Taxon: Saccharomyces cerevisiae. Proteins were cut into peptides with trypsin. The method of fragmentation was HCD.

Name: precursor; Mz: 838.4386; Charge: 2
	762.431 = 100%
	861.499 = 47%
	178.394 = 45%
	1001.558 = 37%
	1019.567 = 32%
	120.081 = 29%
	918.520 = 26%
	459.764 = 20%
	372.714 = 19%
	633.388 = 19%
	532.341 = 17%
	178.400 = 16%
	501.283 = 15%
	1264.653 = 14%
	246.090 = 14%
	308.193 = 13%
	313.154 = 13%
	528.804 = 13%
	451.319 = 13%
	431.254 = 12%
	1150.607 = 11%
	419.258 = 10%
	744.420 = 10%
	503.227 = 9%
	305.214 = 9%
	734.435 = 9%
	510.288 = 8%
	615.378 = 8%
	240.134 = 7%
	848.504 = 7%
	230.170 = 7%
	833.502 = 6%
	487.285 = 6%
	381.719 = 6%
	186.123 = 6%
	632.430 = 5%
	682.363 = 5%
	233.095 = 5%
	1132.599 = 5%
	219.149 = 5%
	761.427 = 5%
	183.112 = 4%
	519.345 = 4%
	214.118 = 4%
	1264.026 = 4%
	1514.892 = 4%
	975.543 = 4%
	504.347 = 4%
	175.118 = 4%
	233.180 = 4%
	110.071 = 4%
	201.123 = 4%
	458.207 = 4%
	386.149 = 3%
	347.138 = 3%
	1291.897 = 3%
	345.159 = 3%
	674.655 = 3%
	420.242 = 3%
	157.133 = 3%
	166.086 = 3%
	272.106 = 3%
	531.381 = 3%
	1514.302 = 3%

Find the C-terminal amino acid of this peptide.
Phenylalanine, symbol F.

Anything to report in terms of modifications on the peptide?
Yep: a TMTpro tag on the N-terminus.

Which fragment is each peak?
b4 762.431
b5 861.499
b7-H2O 1001.558
b7 1019.567
imm(F) 120.081
b6 918.520
b3 633.388
b2 532.341
b9 1264.653
MN internal 246.090
y2 313.154
b8 1150.607
b1 419.258
b4-H2O 744.420
intact tag 305.214
a4 734.435
b3-H2O 615.378
a5 833.502
NV-CO internal 186.123
TM internal 233.095
b8-H2O 1132.599
NV internal 214.118
a2 504.347
TMN internal 347.138
MNV internal 345.159
y1 166.086

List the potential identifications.
[+304.2071]-NITEVGTMNVFF
Probability correct: 99%